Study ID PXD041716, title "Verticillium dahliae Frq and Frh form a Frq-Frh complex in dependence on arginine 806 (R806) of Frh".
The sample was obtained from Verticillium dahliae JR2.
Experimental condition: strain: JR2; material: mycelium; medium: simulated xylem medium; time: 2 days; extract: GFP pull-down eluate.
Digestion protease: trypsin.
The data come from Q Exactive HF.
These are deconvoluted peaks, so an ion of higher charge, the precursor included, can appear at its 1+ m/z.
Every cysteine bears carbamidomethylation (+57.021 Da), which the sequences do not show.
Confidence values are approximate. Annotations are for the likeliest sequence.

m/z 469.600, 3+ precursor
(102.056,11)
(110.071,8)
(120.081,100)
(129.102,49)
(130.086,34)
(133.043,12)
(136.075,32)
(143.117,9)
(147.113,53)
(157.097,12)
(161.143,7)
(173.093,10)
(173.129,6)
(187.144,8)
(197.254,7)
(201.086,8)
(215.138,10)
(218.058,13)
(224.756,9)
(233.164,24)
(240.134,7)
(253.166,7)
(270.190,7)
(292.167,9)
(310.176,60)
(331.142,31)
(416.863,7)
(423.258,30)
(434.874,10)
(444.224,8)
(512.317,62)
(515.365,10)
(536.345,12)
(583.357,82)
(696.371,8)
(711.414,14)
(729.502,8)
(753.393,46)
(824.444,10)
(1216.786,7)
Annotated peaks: immonium E 102.056, y1-H2O 129.102, y1-NH3 130.086, immonium C(cam) 133.043, immonium Y 136.075, y1 147.113, int(EA-CO) 173.093, int(EA) 201.086, int(GC) 218.058, b2-NH3 253.166, b2 270.190, y2-H2O 292.167, y2 310.176, int(GCI) 331.142, y3 423.258, int(GCII) 444.224, b4 512.317, y4 536.345, b5 583.357, y5 696.371, b7 711.414, y6 753.393, y7 824.444
What it could be: {"LRLEAAGCIIYK": "almost certain, 99%"}
Chemical formula: C63H107N17O17S | Calculated monoisotopic mass: 1405.7752 Da | Matched intensity: 71% | Cleavages seen: 9 of 11 | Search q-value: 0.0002 | Measured neutral mass: 1405.778 Da